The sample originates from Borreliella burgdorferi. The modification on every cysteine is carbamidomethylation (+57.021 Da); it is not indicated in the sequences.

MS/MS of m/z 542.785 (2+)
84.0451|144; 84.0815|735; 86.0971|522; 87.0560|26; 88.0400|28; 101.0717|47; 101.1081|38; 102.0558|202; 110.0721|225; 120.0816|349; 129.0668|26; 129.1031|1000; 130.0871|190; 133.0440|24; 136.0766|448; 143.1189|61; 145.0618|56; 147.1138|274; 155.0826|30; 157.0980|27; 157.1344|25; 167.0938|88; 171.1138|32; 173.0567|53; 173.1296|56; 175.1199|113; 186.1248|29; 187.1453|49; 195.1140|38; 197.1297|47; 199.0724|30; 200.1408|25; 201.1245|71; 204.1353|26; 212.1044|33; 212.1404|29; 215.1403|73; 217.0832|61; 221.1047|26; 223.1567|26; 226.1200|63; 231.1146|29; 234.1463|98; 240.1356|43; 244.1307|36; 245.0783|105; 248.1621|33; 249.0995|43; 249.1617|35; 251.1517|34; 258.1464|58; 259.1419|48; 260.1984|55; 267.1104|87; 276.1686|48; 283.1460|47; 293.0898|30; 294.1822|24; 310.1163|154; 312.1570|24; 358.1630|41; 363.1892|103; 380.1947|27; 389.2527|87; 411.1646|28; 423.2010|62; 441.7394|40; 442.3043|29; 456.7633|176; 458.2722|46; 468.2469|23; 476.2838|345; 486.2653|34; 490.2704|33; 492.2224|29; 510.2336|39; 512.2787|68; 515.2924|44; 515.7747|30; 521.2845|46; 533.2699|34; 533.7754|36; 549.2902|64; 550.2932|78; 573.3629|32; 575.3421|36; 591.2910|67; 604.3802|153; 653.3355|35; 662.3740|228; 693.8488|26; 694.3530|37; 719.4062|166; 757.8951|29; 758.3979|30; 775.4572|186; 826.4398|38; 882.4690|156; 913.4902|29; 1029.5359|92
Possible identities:
* KT[Phospho]ILNKCK	95%
* T[Phospho]KILNKCK	5%
The order of two neighbouring residues is in doubt.
Modified residues: phosphorylation on T2 | Elemental formula: C43H82N13O15PS | Explained intensity: 38%
Labelled peaks (top candidate): 129.10: y1-H2O; 84.08: K-NH3 immonium; 86.10: L/I immonium; 147.11: y1; 662.37: y5; 130.09: y1-NH3; 775.46: y6; 310.12: b2; 549.29: y4; 423.20: b3; 101.11: a1; 533.78: precursor-H2O++; 293.09: b2-NH3; 212.14: b2-H3PO4; 87.06: N immonium; 133.04: C(cam) immonium